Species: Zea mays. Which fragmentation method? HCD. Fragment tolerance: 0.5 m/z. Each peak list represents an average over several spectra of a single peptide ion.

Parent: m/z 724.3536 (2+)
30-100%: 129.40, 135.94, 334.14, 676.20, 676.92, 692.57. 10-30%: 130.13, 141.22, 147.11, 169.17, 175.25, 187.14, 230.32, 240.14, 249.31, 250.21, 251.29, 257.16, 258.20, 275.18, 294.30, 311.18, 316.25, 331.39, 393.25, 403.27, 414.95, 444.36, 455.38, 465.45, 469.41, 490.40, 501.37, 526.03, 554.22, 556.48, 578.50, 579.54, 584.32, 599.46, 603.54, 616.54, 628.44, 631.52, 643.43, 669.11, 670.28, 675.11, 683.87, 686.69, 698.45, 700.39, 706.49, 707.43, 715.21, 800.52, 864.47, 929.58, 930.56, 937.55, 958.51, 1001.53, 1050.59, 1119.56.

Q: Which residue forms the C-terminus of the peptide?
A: It is lysine (K).

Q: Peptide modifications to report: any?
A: Yes, it has oxidation on M7.

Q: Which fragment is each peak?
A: 147.11 = y1, 275.18 = y2, 403.27 = y3, 490.40 = y4, 864.47 = y7, 1001.53 = y8, 501.37 = y8^2+, 631.52 = y10^2+, 187.14 = b2, 334.14 = b3, 584.32 = b5, 698.45 = b6, 958.51 = b8, 130.13 = y1-NH3, 257.16 = y2-H2O, 258.20 = y2-NH3, 169.17 = b2-H2O, 316.25 = b3-H2O

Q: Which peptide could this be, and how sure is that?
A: {"GEFLHNM[+15.9949]LSQQK": 0.99}

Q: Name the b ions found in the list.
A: b2, b3, b5, b6 and b8.

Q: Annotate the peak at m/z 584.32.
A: The m/z 584.32 peak is b5, meaning the first 5 residues (GEFLH), charge 1+.

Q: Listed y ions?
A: y1, y2, y3, y4, y7, y8 and y10.